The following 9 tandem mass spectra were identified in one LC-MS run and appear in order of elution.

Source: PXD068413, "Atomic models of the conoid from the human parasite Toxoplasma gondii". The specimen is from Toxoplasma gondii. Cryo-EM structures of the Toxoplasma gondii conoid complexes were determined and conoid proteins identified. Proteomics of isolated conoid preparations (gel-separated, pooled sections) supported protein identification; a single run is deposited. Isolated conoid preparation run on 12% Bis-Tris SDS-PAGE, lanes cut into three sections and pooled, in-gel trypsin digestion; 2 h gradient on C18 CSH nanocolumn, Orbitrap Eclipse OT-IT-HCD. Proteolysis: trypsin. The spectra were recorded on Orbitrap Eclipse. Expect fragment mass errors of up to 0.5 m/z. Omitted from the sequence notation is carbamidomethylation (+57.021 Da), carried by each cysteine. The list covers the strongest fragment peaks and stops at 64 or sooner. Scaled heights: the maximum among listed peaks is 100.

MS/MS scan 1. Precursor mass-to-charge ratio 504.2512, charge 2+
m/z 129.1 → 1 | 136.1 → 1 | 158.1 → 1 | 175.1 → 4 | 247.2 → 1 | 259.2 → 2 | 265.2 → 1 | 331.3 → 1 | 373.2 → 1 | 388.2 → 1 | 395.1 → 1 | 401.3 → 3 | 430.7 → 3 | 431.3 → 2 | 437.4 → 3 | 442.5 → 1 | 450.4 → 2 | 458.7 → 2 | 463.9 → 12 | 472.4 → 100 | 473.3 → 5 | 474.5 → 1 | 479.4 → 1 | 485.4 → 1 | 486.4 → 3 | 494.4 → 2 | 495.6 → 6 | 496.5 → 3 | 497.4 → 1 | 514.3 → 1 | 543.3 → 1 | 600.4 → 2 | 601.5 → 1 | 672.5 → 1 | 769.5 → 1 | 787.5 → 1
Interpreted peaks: 175.1 y(1), 401.3 b(3), 486.4 a(4), 495.6 p-H2O^2
Likeliest peptide: RDELM[Oxidation]ATR, high

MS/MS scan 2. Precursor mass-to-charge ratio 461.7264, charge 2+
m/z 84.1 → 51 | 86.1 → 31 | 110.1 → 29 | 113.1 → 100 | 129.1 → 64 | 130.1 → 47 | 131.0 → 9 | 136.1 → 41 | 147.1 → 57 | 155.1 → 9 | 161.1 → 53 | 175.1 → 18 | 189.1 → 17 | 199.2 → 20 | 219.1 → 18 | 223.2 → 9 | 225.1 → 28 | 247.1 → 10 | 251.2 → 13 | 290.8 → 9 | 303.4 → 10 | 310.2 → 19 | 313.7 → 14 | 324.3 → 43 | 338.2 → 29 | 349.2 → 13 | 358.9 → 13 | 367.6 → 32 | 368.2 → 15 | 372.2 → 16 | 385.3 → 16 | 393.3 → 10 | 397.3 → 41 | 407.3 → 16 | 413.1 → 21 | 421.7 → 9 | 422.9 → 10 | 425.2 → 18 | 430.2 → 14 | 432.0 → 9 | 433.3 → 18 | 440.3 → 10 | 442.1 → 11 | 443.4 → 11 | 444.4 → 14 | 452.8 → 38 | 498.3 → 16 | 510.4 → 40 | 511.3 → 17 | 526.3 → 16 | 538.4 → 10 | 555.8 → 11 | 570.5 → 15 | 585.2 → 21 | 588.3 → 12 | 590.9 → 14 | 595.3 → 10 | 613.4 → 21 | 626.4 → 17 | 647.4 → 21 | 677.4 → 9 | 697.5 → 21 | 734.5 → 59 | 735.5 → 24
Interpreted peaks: 86.1 imm(L/I), 110.1 imm(H), 129.1 y(1)-H2O, 136.1 imm(Y), 147.1 y(1), 161.1 a(2), 189.1 b(2), 310.2 y(2), 324.3 y(5)^2, 367.6 y(6)^2, 397.3 y(3), 433.3 y(7)^2, 452.8 p-H2O^2, 510.4 y(4), 511.3 y(4)+i, 526.3 b(5), 595.3 b(6)-H2O, 613.4 b(6), 647.4 y(5), 734.5 y(6), 735.5 y(6)+i
Likeliest peptide: GMSHLSYK, very high

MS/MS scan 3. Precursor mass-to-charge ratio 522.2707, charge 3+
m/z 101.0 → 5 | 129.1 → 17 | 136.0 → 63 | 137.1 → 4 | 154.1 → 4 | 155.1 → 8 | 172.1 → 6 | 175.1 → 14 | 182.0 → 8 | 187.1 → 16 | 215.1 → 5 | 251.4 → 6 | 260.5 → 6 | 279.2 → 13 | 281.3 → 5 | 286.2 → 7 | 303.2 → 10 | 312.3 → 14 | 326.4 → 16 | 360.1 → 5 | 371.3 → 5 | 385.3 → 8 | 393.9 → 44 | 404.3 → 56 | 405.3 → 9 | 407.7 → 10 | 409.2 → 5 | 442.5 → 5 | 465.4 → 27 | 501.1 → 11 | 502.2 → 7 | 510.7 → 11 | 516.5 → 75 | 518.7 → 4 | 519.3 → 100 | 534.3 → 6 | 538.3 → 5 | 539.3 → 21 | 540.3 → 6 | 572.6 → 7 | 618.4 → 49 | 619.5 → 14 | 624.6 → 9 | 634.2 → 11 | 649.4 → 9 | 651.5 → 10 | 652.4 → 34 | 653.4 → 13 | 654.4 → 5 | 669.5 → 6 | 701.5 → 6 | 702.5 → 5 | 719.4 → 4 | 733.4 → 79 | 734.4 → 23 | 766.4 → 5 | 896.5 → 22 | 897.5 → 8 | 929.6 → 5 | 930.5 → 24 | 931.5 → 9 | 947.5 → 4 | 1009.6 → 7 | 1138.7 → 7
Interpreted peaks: 101.0 a(1), 136.0 imm(Y), 172.1 a(2), 175.1 y(1), 279.2 b(5)^2, 281.3 b(3)-H2O, 286.2 y(2)-NH3, 303.2 y(2), 326.4 b(6)-H2O^2, 404.3 y(3), 405.3 y(3)+i, 407.7 b(7)-H2O^2, 409.2 b(4)-H2O, 465.4 b(8)-H2O^2, 516.5 p-H2O^3, 519.3 y(4), 538.3 b(5)-H2O, 539.3 b(5)-NH3, 540.3 b(5)-NH3+i, 618.4 y(5), 619.5 y(5)+i, 634.2 y(10)^2, 651.5 b(6)-H2O, 669.5 b(6), 733.4 y(6), 734.4 y(6)+i, 896.5 y(7), 897.5 y(7)+i, 929.6 b(8)-H2O, 930.5 b(8)-NH3, 931.5 b(8)-NH3+i, 947.5 b(8), 1009.6 y(8), 1138.7 y(9)
Likeliest peptide: QAVKELYDVDTQR, very high

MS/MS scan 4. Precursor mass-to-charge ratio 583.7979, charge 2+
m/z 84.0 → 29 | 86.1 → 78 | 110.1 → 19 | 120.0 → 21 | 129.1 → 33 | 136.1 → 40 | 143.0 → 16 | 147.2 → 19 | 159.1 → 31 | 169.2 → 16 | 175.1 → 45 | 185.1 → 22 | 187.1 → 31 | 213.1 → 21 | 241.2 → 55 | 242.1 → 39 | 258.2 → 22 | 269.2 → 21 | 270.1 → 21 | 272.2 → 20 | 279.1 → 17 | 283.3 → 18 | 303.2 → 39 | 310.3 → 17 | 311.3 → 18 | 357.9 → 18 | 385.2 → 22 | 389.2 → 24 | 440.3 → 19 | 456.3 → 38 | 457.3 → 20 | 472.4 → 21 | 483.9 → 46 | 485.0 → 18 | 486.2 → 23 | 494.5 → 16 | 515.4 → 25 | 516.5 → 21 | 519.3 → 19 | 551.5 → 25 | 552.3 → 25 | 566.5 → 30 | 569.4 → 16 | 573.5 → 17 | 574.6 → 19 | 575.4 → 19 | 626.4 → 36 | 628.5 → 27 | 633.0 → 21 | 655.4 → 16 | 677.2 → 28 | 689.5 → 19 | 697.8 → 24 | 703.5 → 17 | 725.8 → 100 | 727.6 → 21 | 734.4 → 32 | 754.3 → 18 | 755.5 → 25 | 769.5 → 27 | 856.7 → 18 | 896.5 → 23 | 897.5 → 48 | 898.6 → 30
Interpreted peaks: 86.1 imm(L/I), 120.0 a(1), 136.1 imm(Y), 175.1 y(1), 270.1 y(2)-H2O, 283.3 a(2), 311.3 b(2), 456.3 y(4), 552.3 y(5)-NH3, 569.4 y(5), 626.4 y(6), 755.5 y(7), 856.7 y(8)
Likeliest peptide: M[Oxidation]YTEGLPALR, very high

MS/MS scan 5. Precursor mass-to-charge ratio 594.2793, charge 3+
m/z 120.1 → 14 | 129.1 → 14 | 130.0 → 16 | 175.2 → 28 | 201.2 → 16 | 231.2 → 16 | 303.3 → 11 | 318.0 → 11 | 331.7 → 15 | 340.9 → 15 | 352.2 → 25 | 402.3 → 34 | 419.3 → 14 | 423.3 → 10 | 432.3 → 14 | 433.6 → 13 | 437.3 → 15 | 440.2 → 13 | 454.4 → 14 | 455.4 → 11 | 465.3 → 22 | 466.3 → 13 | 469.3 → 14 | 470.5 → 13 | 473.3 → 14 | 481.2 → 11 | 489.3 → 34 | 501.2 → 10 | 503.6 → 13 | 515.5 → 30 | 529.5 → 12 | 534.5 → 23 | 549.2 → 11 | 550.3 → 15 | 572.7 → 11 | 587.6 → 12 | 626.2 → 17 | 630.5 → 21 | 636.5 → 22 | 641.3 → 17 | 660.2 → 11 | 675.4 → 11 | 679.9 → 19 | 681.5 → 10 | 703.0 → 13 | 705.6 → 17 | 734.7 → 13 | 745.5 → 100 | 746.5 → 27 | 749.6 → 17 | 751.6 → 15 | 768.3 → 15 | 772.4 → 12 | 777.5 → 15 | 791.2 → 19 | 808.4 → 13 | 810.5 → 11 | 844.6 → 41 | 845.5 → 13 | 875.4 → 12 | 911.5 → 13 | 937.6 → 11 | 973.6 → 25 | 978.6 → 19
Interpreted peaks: 120.1 a(1), 175.2 y(1), 303.3 y(2), 352.2 b(3), 402.3 y(3), 437.3 a(4), 465.3 b(4), 469.3 b(8)^2, 515.5 y(4), 630.5 y(5), 681.5 b(12)-H2O^2, 745.5 y(6), 746.5 y(6)+i, 808.4 b(7), 844.6 y(7), 845.5 y(7)+i, 973.6 y(8)
Likeliest peptide: M[Oxidation]GM[Oxidation]ISQQEVDDIVQR, very high

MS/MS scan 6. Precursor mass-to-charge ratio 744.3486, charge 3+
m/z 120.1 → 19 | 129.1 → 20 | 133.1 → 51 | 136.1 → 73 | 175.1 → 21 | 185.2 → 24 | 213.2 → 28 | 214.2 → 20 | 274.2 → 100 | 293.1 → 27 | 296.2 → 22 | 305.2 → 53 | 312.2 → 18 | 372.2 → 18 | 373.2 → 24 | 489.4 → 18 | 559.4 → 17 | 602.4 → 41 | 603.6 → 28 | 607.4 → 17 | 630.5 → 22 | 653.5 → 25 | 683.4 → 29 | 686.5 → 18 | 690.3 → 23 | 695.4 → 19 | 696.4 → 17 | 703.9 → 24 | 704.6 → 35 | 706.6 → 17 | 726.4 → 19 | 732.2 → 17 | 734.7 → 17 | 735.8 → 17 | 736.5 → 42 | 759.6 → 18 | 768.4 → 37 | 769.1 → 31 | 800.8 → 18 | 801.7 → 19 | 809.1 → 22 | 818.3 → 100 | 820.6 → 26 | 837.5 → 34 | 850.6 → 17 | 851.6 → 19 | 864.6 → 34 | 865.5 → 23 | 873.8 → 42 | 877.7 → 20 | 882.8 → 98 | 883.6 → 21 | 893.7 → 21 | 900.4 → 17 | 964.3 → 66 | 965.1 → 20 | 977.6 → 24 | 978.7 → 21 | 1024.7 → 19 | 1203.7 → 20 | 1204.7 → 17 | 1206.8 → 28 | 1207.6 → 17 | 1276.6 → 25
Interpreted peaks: 120.1 imm(F), 136.1 imm(Y), 175.1 y(1), 274.2 y(2), 305.2 b(3), 489.4 y(8)^2, 607.4 y(5), 653.5 y(11)^2, 703.9 y(12)^2, 736.5 y(6), 759.6 y(13)-H2O^2, 768.4 y(13)^2, 809.1 y(14)-H2O^2, 818.3 y(14)^2, 864.6 y(7), 865.5 y(7)+i, 877.7 b(15)-H2O^2, 882.8 y(15)^2, 964.3 y(16)^2, 977.6 y(8), 1206.8 y(10), 1207.6 y(10)+i
Likeliest peptide: SGCYEVETVNDLKEFADVR, very high

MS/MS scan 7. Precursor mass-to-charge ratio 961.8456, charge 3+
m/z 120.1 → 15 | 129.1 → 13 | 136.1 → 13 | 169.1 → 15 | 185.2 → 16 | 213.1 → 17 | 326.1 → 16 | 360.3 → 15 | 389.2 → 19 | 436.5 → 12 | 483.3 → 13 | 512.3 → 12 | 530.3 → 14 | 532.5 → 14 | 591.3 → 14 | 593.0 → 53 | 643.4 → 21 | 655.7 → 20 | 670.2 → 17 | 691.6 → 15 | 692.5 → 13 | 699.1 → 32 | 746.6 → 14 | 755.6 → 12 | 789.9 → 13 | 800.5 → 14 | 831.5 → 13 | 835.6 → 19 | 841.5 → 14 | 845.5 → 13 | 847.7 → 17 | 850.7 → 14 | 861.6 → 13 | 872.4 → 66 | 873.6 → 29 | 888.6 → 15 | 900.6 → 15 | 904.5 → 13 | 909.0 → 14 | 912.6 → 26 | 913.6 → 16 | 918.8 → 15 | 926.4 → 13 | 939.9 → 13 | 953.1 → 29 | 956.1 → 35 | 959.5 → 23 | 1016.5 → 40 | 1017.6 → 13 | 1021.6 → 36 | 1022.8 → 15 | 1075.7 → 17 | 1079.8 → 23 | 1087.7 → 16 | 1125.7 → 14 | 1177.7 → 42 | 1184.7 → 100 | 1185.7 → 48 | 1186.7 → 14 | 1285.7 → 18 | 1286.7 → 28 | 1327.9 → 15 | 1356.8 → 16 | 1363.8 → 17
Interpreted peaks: 120.1 imm(F), 483.3 b(5), 512.3 y(5)-H2O or a(6), 530.3 y(5), 591.3 b(12)^2, 593.0 y(13)^2, 643.4 y(14)^2, 755.6 b(15)-H2O^2, 800.5 b(16)^2, 850.7 b(17)^2, 872.4 y(9), 873.6 y(9)+i, 956.1 p-H2O^3, 959.5 y(10), 1016.5 y(11), 1017.6 y(11)+i, 1079.8 b(11), 1087.7 y(12), 1177.7 b(25)^2, 1184.7 y(13), 1185.7 y(13)+i, 1285.7 y(14), 1327.9 b(13), 1356.8 y(15)
Likeliest peptide: KLAGLGISPIETFSLATPAGSPGTSPNGSR, high

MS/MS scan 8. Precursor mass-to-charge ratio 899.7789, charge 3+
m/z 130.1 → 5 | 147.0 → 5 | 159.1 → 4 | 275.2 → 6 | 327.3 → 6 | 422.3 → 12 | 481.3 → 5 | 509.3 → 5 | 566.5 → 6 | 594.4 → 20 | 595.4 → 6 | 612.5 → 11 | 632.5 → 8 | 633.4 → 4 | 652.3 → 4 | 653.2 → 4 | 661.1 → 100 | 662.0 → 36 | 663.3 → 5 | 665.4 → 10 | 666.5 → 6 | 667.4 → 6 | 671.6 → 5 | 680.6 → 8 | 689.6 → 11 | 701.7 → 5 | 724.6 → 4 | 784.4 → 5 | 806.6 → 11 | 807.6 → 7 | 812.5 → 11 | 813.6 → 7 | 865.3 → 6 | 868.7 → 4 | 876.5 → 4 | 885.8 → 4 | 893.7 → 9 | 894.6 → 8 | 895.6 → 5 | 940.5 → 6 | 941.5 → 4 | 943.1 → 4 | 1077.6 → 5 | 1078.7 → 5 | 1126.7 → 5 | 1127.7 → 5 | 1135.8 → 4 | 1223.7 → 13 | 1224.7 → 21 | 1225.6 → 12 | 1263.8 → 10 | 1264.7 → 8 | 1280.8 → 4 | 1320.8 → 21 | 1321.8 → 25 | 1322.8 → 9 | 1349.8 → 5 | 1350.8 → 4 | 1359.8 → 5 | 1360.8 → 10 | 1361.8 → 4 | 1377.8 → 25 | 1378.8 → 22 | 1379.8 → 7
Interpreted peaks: 159.1 imm(W), 275.2 y(3), 327.3 b(3), 422.3 y(4), 481.3 b(5), 566.5 a(6), 594.4 b(6), 595.4 b(6)+i, 612.5 y(10)^2, 632.5 b(13)^2, 661.1 y(11)^2, 665.4 y(6), 689.6 b(14)^2, 806.6 b(8), 807.6 b(8)+i, 812.5 y(7), 813.6 y(7)+i, 876.5 b(9)-NH3, 893.7 b(9), 940.5 y(8), 941.5 y(8)+i, 1077.6 b(11), 1126.7 y(9), 1223.7 y(10), 1263.8 b(13), 1264.7 b(13)+i, 1320.8 y(11), 1359.8 b(14)-H2O, 1377.8 b(14), 1378.8 b(14)+i
Likeliest peptide: LGRPGLPDSPSGENPPWQFGWFGAK, very high

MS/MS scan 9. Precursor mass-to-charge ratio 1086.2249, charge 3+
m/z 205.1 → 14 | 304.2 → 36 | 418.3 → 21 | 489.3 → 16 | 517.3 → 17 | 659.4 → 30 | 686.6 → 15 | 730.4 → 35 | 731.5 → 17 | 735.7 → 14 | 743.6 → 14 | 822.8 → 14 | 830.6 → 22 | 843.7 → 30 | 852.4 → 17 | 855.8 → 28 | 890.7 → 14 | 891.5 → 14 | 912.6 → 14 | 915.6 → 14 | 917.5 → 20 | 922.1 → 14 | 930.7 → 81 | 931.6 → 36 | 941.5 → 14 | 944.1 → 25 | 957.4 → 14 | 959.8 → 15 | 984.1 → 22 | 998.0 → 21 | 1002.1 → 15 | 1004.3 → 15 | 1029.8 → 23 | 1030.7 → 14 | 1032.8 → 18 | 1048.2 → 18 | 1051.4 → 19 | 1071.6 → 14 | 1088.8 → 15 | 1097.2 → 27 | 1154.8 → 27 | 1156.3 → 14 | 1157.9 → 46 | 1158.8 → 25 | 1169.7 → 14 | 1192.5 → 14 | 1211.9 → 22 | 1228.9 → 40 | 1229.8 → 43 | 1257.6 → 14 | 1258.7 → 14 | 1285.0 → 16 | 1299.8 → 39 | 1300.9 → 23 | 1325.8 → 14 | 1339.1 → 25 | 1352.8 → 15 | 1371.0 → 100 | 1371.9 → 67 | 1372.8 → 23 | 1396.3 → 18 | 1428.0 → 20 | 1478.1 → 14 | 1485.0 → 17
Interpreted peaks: 205.1 b(2), 304.2 b(3), 517.3 b(5), 659.4 y(7), 730.4 y(8), 731.5 y(8)+i, 830.6 b(16)^2, 843.7 y(9), 912.6 y(10)-H2O, 930.7 y(10), 931.6 y(10)+i, 944.1 b(18)^2, 1029.8 y(11), 1030.7 y(11)+i, 1157.9 y(13), 1158.8 y(13)+i, 1211.9 y(14)-NH3, 1228.9 y(14), 1299.8 y(15), 1300.9 y(15)+i, 1352.8 y(16)-H2O, 1371.0 y(16) or y(29)^2, 1428.0 y(30)^2, 1485.0 b(31)^2
Likeliest peptide: FGVVNPSGVSGHM[Oxidation]NPYNIAAAAGVSLASIGLGGR, high